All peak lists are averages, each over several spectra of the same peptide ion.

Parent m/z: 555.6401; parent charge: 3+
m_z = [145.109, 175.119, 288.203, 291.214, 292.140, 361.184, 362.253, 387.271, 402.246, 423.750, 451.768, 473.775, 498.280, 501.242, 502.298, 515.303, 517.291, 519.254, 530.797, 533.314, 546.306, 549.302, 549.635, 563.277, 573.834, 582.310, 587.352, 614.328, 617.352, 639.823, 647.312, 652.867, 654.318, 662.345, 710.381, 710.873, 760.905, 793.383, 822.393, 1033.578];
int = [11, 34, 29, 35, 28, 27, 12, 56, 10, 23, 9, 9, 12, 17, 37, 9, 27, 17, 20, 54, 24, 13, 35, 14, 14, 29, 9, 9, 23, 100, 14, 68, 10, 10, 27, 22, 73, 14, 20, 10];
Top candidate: [iTRAQ4plex]-TDASISGK[iTRAQ4plex]DDIVR
Conf.: firm
PTMs: an iTRAQ 4-plex tag on the N-terminus and an iTRAQ 4-plex tag on K8; Formula: C64[13C]6H121N19[15N]2O25; Calculated mass: 1663.8984 Da; Share of listed intensity explained: 56%; Cleavages seen: 9 of 12; Residues whose order the peaks leave open: G7-D9, I11-V12
Fragment matches:
b10²⁺ 639.823
y11²⁺ 652.867
y3 387.271
y4 502.298
precursor-H2O³⁺ 549.635
y1 175.119
b9²⁺ 582.310
y8²⁺ 517.291
b2 361.184
y12²⁺ 710.381
y10²⁺ 617.352
y12²⁺ isotope 710.873
b4-H2O 501.242
b4 519.254
y9²⁺ 573.834
intact tag 145.109
y8 1033.578
y7²⁺ 473.775
b5-H2O 614.328

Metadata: Organism: Plasmodium falciparum. Precursor fragmentation: HCD.